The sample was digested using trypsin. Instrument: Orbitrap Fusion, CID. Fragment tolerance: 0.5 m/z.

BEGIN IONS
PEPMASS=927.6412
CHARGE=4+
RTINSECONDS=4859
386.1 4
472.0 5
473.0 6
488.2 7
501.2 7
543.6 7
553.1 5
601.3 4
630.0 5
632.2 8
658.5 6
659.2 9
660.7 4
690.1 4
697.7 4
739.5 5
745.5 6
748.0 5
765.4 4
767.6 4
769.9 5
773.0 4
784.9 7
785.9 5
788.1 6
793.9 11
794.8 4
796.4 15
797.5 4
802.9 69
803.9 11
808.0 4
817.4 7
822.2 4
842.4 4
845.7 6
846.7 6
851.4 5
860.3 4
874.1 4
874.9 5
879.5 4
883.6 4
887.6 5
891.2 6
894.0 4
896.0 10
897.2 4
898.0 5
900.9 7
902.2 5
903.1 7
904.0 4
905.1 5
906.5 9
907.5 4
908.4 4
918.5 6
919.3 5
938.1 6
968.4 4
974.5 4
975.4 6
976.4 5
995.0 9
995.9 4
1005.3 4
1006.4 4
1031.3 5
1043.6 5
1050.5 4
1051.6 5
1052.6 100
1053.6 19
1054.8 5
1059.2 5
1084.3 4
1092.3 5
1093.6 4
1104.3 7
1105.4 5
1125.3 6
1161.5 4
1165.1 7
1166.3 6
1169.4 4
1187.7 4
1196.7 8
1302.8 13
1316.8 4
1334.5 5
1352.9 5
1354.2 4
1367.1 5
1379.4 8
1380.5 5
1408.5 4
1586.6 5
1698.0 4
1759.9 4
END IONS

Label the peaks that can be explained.
y4 632.2; y6 817.4; y8 975.4; y9 1104.3; y11 1379.4; y13 2+ 802.9; b9 2+ 659.2; b11 2+ 796.4; b16 2+ 995.0; b17 2+ 1052.6; b19 2+ 1165.1; b21 2+ 1302.8; b22 2+ 1367.1; y13-H2O 2+ 793.9; y8 iso1 976.4; y9 iso1 1105.4; y11 iso1 1380.5

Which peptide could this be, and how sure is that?
1. (tmt)-DLLGC(cam)RPC(cam)DC(cam)DVGGALDPQC(cam)DEGTGQC(cam)HC(cam)R, 99%

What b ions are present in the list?
b9, b11, b16, b17, b19, b21 and b22.

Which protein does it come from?
Laminin subunit beta-2 (LAMB2, P55268), residues 515 to 544.